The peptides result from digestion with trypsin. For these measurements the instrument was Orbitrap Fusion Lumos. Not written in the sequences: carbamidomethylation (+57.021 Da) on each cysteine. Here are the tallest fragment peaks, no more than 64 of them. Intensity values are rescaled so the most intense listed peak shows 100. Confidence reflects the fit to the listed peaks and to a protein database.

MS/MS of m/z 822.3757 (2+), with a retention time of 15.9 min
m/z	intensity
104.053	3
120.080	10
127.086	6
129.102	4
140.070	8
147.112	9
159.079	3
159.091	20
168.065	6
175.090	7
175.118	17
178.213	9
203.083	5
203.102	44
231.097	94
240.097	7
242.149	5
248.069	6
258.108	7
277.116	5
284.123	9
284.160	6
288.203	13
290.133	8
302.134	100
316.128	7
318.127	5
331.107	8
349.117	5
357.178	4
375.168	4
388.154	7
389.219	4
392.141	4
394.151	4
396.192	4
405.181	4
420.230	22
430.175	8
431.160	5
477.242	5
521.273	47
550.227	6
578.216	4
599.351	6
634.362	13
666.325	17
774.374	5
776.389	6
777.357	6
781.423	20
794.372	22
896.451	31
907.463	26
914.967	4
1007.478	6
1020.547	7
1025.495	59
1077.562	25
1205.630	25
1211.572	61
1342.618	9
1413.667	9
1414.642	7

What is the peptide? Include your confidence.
{"TEAMWEDFITCLK": "99%"}

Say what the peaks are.
104.05 imm. M
120.08 imm. F
129.10 y1-H2O
147.11 y1
159.09 imm. W
175.09 internal-AM-CO
203.08 internal-AM
203.10 a2
231.10 b2
284.12 b3-H2O
290.13 internal-MW-CO
302.13 b3
316.13 internal-WE
318.13 internal-MW
375.17 internal-ITC
392.14 internal-EDF
420.23 y3
521.27 y4
634.36 y5
781.42 y6
896.45 y7
1007.48 y8-H2O
1025.50 y8
1211.57 y9
1342.62 y10

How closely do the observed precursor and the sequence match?
The error is -0.2 ppm, given a calculated m/z of 822.3758.

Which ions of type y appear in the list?
y1, y3, y4, y5, y6, y7, y8, y9 and y10.